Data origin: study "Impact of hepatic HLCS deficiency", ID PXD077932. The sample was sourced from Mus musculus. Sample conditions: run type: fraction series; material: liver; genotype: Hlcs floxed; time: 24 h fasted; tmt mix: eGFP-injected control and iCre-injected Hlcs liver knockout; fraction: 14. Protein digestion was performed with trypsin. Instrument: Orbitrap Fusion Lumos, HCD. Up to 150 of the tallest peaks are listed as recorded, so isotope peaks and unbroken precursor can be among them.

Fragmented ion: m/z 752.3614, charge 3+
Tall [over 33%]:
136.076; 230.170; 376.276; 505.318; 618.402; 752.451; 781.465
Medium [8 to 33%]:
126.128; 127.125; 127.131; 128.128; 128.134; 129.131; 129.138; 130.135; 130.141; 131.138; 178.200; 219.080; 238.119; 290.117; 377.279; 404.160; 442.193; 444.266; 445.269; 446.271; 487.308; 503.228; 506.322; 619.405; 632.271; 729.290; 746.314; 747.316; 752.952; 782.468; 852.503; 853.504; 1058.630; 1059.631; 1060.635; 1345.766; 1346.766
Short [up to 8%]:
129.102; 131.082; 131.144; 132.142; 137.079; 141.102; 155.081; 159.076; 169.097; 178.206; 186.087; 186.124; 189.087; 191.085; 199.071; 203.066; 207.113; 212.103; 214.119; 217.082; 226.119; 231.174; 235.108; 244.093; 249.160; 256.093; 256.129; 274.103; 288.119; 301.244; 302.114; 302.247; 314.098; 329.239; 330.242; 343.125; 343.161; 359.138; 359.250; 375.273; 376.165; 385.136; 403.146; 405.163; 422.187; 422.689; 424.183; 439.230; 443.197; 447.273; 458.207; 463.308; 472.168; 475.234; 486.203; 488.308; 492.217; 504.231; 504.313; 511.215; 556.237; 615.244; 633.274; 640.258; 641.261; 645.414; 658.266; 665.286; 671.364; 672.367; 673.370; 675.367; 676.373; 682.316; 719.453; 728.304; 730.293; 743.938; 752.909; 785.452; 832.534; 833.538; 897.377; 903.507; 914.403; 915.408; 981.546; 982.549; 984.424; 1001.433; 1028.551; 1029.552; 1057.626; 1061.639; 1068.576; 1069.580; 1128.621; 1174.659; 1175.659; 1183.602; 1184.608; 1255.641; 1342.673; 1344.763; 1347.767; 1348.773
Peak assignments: 126.128 (tag reporter), 127.125 (tag reporter), 127.131 (tag reporter), 128.128 (tag reporter), 128.134 (tag reporter), 129.131 (tag reporter), 129.138 (tag reporter), 130.135 (tag reporter), 130.141 (tag reporter), 131.082 (internal-AS-CO), 131.138 (tag reporter), 131.144 (tag reporter), 132.142 (tag reporter 13C), 136.076 (imm(Y)), 137.079 (imm(Y) 13C), 141.102 (internal-PA-CO), 155.081 (b2-CH4SO+), 159.076 (internal-AS), 169.097 (internal-PA), 186.087 (internal-AN), 186.124 (internal-NV-CO), 189.087 (internal-SE-CO), 191.085 (a2+), 199.071 (internal-SE-H2O), 203.066 (internal-DS), 207.113 (internal-AY-CO), 212.103 (internal-NP), 214.119 (internal-NV), 217.082 (internal-SE), 219.080 (b2+), 226.119 (b3-CH4SO+), 230.170 (intact tag), 231.174 (intact tag 13C), 235.108 (internal-AY), 238.119 (internal-PAS-H2O), 244.093 (internal-EN), 256.093 (internal-SAD-H2O), 256.129 (internal-PAS), 274.103 (internal-SAD), 288.119 (internal-SEA), 290.117 (b3+), 343.161 (internal-NVE), 359.250 (y1-NH3+), 376.165 (a4+), 376.276 (y1+), 377.279 (y1+ 13C), 403.146 (internal-ADSE), 404.160 (b4+), 405.163 (b4+ 13C), 439.230 (b5-CH4SO+), 442.193 (internal-PASAD), 443.197 (internal-PASAD 13C), 475.234 (a5+), 486.203 (b5-NH3+), 487.308 (y2-H2O+), 488.308 (y2-H2O+ 13C), 503.228 (b5+), 504.231 (b5+ 13C), 505.318 (y2+), 506.322 (y2+ 13C), 615.244 (b6-NH3+), 618.402 (y3+), 619.405 (y3+ 13C), 632.271 (b6+), 633.274 (b6+ 13C), 682.316 (b7-CH4SO+), 728.304 (b7-H2O+), 729.290 (b7-NH3+), 730.293 (b7-NH3+ 13C), 746.314 (b7+), 747.316 (b7+ 13C), 781.465 (y4+), 782.468 (y4+ 13C), 852.503 (y5+), 853.504 (y5+ 13C), 897.377 (b9-NH3+), 914.403 (b9+), 915.408 (b9+ 13C), 981.546 (y6+), 982.549 (y6+ 13C), 1001.433 (b10+), 1068.576 (y7+), 1069.580 (y7+ 13C), 1183.602 (y8+), 1184.608 (y8+ 13C)
Suggested sequence: M[Oxidation]AANVENPASADSEAYIEK[TMT6plex]
Posterior probability: 99%
Formula: C92[13C]4H152N23[15N]O36S; Calculated monoisotopic mass: 2254.0626 Da; Mass error: -0.1 ppm; Intensity explained: 72%; Backbone bonds with an ion: 16 of 18; From protein: Kinesin family member 13B (Kif13b, A0A286YCV9); Protein positions: 1323-1341; Measured neutral mass: 2254.062 Da; Order taken from the database: M1-A2, P8-A9